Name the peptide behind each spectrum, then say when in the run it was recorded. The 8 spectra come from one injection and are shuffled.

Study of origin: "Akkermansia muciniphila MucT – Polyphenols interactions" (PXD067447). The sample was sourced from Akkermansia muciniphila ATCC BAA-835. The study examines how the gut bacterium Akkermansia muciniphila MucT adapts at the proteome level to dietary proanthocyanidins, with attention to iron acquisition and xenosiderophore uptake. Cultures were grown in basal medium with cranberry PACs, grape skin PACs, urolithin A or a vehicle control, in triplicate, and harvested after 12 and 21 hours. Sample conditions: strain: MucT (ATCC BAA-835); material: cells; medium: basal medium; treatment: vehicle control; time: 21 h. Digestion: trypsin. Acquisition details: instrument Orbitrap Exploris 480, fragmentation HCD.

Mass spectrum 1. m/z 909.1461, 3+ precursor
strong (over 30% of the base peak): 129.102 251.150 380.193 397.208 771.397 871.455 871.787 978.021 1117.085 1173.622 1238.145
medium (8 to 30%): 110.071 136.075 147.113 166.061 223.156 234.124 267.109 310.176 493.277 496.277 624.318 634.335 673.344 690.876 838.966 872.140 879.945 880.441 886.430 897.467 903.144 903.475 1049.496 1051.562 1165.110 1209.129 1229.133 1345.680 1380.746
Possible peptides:
1. LHELMFPDRKLPAKYDGFAVSYK 99%
Fragment matches:
* 110.071 = immonium H
* 129.102 = y1-H2O
* 136.075 = immonium Y
* 147.113 = y1
* 223.156 = a2
* 251.150 = b2
* 267.109 = internal HE
* 310.176 = y2
* 380.193 = b3
* 397.208 = y3
* 493.277 = b4
* 496.277 = y4
* 624.318 = b5
* 634.335 = b10²⁺
* 673.344 = y12²⁺
* 690.876 = b11²⁺
* 838.966 = b14²⁺
* 871.455 = y22³⁺
* 871.787 = y22³⁺+i
* 886.430 = y8
* 903.144 = precursor-H2O³⁺
* 903.475 = precursor-NH3³⁺
* 978.021 = b16²⁺
* 1049.496 = y9
* 1051.562 = y18²⁺
* 1117.085 = y19²⁺
* 1165.110 = b20²⁺
* 1173.622 = y20²⁺
* 1229.133 = y21-H2O²⁺
* 1238.145 = y21²⁺
* 1345.680 = y12
* 1380.746 = b11
Eluted at 28.0 min

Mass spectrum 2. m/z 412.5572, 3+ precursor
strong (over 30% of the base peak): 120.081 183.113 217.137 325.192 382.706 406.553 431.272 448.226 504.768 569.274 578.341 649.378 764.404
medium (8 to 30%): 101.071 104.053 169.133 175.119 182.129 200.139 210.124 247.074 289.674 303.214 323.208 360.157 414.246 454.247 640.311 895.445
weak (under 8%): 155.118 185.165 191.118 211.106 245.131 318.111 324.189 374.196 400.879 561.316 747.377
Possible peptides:
1. QVLMDAFQKR 99%
Fragment matches:
* 101.071 = a1
* 104.053 = immonium M
* 120.081 = immonium F
* 175.119 = y1
* 200.139 = a2
* 210.124 = b2-H2O
* 211.106 = b2-NH3
* 217.137 = internal LM-CO
* 245.131 = internal LM
* 247.074 = internal MD
* 289.674 = y4²⁺
* 303.214 = y2
* 318.111 = internal MDA
* 323.208 = b3-H2O
* 324.189 = b3-NH3
* 325.192 = y5²⁺
* 360.157 = internal LMD
* 374.196 = y6-NH3²⁺
* 382.706 = y6²⁺
* 406.553 = precursor-H2O³⁺
* 414.246 = y3-NH3
* 431.272 = y3
* 448.226 = y7²⁺
* 454.247 = b4-H2O
* 504.768 = y8²⁺
* 561.316 = y4-NH3
* 569.274 = b5-H2O
* 578.341 = y4
* 640.311 = b6-H2O
* 649.378 = y5
* 747.377 = y6-NH3
* 764.404 = y6
* 895.445 = y7
Eluted at 23.9 min

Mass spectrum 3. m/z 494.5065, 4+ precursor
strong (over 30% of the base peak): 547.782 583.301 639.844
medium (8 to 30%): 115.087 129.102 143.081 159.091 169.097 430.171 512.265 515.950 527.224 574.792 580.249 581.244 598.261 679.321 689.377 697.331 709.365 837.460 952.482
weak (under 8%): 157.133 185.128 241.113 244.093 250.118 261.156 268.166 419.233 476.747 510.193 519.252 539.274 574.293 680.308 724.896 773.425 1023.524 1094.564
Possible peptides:
1. QDWPAVIAAADKYRENK 99%
Fragment matches:
* 115.087 = internal AA-CO
* 129.102 = y1-H2O
* 143.081 = internal AA
* 157.133 = internal IA-CO
* 159.091 = immonium W
* 169.097 = internal PA
* 185.128 = internal IA
* 244.093 = b2
* 261.156 = y2
* 268.166 = internal PAV
* 419.233 = y6²⁺
* 430.171 = b3
* 476.747 = y7²⁺
* 510.193 = b4-NH3
* 512.265 = y8²⁺
* 515.950 = y14³⁺
* 527.224 = b4
* 539.274 = y9-NH3²⁺
* 547.782 = y9²⁺
* 574.293 = y10-H2O²⁺
* 574.792 = y10-NH3²⁺
* 580.249 = b5-H2O
* 583.301 = y10²⁺
* 598.261 = b5
* 639.844 = y11²⁺
* 679.321 = b6-H2O
* 680.308 = b6-NH3
* 689.377 = y12²⁺
* 697.331 = b6
* 709.365 = y5
* 724.896 = y13²⁺
* 773.425 = y14²⁺
* 837.460 = y6
* 952.482 = b9
* 1023.524 = b10
* 1094.564 = y9
Eluted at 30.4 min

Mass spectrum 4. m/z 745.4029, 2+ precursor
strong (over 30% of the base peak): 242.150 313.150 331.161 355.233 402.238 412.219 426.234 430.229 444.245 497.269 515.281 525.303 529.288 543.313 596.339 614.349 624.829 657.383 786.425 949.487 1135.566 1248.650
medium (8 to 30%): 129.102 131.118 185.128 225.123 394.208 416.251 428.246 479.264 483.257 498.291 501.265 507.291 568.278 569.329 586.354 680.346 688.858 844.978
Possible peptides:
1. IQLWYEKPWAR 99%
Fragment matches:
* 225.123 = b2-NH3
* 242.150 = b2
* 355.233 = b3
* 529.288 = y4
* 624.829 = y9²⁺
* 657.383 = y5
* 680.346 = y10-NH3²⁺
* 688.858 = y10²⁺
* 786.425 = y6
* 949.487 = y7
* 1135.566 = y8
* 1248.650 = y9
Eluted at 32.5 min

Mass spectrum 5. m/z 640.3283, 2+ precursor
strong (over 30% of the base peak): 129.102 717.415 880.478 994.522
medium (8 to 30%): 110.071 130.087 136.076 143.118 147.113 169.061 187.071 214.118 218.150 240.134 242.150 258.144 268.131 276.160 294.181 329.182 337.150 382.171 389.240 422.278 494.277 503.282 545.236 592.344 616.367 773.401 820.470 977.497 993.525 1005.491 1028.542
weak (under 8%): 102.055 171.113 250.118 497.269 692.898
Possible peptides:
1. EGVNYTINLEK 99%
Fragment matches:
* 102.055 = a1
* 129.102 = y1-H2O
* 130.087 = y1-NH3
* 136.076 = immonium Y
* 147.113 = y1
* 169.061 = b2-H2O
* 187.071 = b2
* 214.118 = internal VN
* 258.144 = a3
* 268.131 = b3-H2O
* 329.182 = internal TIN
* 382.171 = b4-H2O
* 389.240 = y3
* 503.282 = y4
* 545.236 = b5-H2O
* 616.367 = y5
* 717.415 = y6
* 880.478 = y7
* 977.497 = y8-NH3
* 994.522 = y8
Eluted at 25.9 min

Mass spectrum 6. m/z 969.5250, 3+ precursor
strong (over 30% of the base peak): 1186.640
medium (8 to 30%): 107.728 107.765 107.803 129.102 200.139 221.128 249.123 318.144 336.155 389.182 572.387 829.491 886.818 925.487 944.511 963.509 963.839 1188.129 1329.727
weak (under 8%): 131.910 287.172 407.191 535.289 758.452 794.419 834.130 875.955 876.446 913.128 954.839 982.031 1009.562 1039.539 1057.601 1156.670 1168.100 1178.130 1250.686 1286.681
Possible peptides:
1. TFSAKPQEVERKWYVIDAADKVLGR 99%
Fragment matches:
* 200.139 = internal AK
* 221.128 = a2
* 249.123 = b2
* 287.172 = internal SAK
* 318.144 = b3-H2O
* 336.155 = b3
* 389.182 = b4-H2O
* 407.191 = b4
* 535.289 = b5
* 572.387 = y5
* 758.452 = y7
* 794.419 = b13²⁺
* 829.491 = y8
* 875.955 = b14²⁺
* 886.818 = y23³⁺
* 925.487 = b15²⁺
* 944.511 = y9
* 963.839 = precursor-NH3³⁺
* 982.031 = b16²⁺
* 1009.562 = y17²⁺
* 1039.539 = b17²⁺
* 1057.601 = y10
* 1156.670 = y11
* 1168.100 = b20²⁺
* 1178.130 = y20-NH3²⁺
* 1186.640 = y20²⁺
* 1250.686 = y21²⁺
* 1329.727 = y23²⁺
Eluted at 31.3 min

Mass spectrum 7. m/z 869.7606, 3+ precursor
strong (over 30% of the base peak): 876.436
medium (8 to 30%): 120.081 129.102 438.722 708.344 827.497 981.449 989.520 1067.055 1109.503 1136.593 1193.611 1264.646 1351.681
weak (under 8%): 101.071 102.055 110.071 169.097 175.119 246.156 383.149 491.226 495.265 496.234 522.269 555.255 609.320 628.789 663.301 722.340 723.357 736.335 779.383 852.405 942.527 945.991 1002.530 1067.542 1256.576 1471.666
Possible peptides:
1. MNHLLNEEQFSAGFLPAWFEAR 90%
Fragment matches:
* 101.071 = immonium Q
* 102.055 = immonium E
* 110.071 = immonium H
* 120.081 = immonium F
* 169.097 = internal PA
* 175.119 = y1
* 246.156 = y2
* 383.149 = b3
* 438.722 = y7²⁺
* 491.226 = b8²⁺
* 495.265 = y8²⁺
* 496.234 = b4
* 522.269 = y4
* 555.255 = b9²⁺
* 609.320 = b5
* 628.789 = b10²⁺
* 663.301 = b11-H2O²⁺
* 708.344 = y5
* 723.357 = b6
* 736.335 = b13²⁺
* 779.383 = y6
* 852.405 = b7
* 876.436 = y7
* 981.449 = b8
* 989.520 = y8
* 1109.503 = b9
* 1136.593 = y9
* 1193.611 = y10
* 1256.576 = b10
* 1264.646 = y11
* 1351.681 = y12
* 1471.666 = b13
Eluted at 47.5 min

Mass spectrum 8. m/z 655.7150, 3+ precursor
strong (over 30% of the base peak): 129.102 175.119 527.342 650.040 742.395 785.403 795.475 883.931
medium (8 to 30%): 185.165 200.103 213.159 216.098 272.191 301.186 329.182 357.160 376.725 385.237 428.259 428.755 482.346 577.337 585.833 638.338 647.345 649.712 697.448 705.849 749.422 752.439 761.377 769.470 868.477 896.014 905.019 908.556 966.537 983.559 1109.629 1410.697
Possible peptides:
1. LVLRPSEISNSPEVIRR 99%
Fragment matches:
* 175.119 = y1
* 185.165 = a2
* 213.159 = b2
* 272.191 = y4²⁺
* 376.725 = y6-NH3²⁺
* 385.237 = y6²⁺
* 428.755 = y7²⁺
* 482.346 = b4
* 585.833 = y10²⁺
* 649.712 = precursor-H2O³⁺
* 650.040 = precursor-NH3³⁺
* 742.395 = y13²⁺
* 752.439 = y6-NH3
* 769.470 = y6
* 795.475 = b7
* 868.477 = y15-NH3²⁺
* 896.014 = b16²⁺
* 908.556 = b8
* 1109.629 = b10
Eluted at 23.1 min